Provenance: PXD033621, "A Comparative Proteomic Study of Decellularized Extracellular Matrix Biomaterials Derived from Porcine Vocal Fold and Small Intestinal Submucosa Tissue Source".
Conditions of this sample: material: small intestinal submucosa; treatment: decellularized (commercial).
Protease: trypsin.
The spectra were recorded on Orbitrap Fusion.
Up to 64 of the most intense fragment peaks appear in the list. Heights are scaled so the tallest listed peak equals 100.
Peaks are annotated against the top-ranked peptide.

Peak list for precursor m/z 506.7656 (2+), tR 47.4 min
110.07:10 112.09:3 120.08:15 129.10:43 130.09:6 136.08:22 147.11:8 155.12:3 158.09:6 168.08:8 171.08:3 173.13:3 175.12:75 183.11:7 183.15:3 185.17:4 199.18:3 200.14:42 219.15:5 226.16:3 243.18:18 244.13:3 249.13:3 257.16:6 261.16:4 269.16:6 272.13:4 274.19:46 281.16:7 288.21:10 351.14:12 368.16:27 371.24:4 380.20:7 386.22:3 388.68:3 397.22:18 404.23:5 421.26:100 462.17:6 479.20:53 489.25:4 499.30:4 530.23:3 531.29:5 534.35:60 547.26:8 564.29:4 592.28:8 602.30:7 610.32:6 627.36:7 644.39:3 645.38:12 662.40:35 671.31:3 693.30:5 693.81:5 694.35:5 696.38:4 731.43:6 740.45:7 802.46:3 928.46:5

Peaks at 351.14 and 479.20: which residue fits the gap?
The step is 128.06; glutamine (Q) has residue mass 128.06 and matches it.

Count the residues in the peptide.
Number of residues: 8.

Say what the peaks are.
175.12 → y1+ +R
274.19 → y2+ +V
421.26 → y3+ +F
534.35 → y4+ +I
662.40 → y5+ +Q
200.14 → b2+ +KA
351.14 → b3+ +C[+47.9847]
479.20 → b4+ +Q
592.28 → b5+ +I
158.09 → y1-NH3+
257.16 → y2-NH3+
404.23 → y3-NH3+
645.38 → y5-NH3+
183.11 → b2-NH3+
462.17 → b4-NH3+
564.29 → a5+
261.16 → int. IF
112.09 → Imm-R-NH3
120.08 → Imm-F

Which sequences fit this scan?
1) KAC[+47.9847]QIFVR, probability 0.90

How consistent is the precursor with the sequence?
Taking 506.7659 as the calculated m/z, the error equals -0.5 ppm.

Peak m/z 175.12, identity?
That peak, m/z 175.12, is y1+: the last residue (R), charge 1+.